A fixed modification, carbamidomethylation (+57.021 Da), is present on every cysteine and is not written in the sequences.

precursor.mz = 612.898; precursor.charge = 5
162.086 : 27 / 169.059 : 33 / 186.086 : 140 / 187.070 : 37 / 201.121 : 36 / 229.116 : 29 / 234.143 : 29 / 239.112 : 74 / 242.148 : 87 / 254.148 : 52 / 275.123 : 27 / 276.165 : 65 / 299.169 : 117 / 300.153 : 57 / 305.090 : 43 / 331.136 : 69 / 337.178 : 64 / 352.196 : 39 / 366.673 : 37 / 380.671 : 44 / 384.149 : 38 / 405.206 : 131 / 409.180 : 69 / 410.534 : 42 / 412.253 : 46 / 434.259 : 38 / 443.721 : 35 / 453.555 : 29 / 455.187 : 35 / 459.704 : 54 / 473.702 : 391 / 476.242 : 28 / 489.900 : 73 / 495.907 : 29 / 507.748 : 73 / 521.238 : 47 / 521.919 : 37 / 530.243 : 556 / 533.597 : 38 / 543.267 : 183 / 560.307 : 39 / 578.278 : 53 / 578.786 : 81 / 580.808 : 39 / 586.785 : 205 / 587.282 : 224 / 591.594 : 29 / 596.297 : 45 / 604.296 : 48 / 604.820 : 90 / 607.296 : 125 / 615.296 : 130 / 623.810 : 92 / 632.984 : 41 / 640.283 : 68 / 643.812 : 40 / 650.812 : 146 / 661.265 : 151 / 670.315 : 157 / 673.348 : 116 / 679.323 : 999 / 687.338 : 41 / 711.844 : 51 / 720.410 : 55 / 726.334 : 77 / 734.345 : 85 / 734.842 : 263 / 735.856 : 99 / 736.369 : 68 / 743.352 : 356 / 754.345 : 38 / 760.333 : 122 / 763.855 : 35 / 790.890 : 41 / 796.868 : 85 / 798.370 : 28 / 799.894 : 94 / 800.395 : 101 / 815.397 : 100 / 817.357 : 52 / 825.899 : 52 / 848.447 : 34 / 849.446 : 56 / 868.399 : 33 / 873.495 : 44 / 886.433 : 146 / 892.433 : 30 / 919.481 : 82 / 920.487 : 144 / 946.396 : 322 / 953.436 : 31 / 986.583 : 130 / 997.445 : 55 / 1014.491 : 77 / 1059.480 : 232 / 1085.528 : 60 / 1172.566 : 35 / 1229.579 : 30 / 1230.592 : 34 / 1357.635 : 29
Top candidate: unidentified
Neutral mass: 3059.454 Da

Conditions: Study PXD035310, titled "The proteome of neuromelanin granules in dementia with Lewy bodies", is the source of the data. Taxonomy: Homo sapiens. Digest: trypsin. Instrument: Orbitrap Fusion Lumos; fragmentation: HCD.